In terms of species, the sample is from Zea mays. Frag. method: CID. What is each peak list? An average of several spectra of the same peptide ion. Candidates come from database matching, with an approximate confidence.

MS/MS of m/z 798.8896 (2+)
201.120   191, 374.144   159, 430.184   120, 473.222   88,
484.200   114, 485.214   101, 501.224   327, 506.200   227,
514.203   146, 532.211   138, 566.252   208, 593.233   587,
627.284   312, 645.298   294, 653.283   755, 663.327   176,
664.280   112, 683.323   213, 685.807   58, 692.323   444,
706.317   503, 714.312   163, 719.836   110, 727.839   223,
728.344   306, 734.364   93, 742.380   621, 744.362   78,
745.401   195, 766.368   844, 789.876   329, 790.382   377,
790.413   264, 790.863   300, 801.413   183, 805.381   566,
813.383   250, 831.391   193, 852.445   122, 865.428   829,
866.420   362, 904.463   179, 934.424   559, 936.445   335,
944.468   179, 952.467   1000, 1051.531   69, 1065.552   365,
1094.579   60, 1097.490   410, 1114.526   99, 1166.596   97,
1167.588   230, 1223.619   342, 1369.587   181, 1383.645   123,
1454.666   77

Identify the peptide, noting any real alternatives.
AAAC(+57.02)GTLSVLSSMSNK (confidence 0.99)

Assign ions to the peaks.
* 201.120 = int. LS
* 374.144 = b4
* 514.203 = b6-H2O
* 532.211 = b6
* 566.252 = y5
* 627.284 = b7-H2O
* 645.298 = b7
* 653.283 = y6
* 683.323 = y13-H2O 2+
* 692.323 = y13 2+
* 714.312 = b8-H2O
* 727.839 = y14 2+
* 728.344 = y14 2+ M+1
* 766.368 = y7
* 789.876 = prec-H2O 2+
* 790.382 = prec-NH3 2+
* 813.383 = b9-H2O
* 831.391 = b9
* 865.428 = y8
* 866.420 = y8 M+1
* 944.468 = b10
* 952.467 = y9
* 1065.552 = y10
* 1166.596 = y11
* 1223.619 = y12
* 1383.645 = y13
* 1454.666 = y14

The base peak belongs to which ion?
m/z 952.467, ion y9, the last 9 residues (SVLSSMSNK), charge 1+.

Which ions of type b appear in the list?
b4, b6, b7, b9 and b10.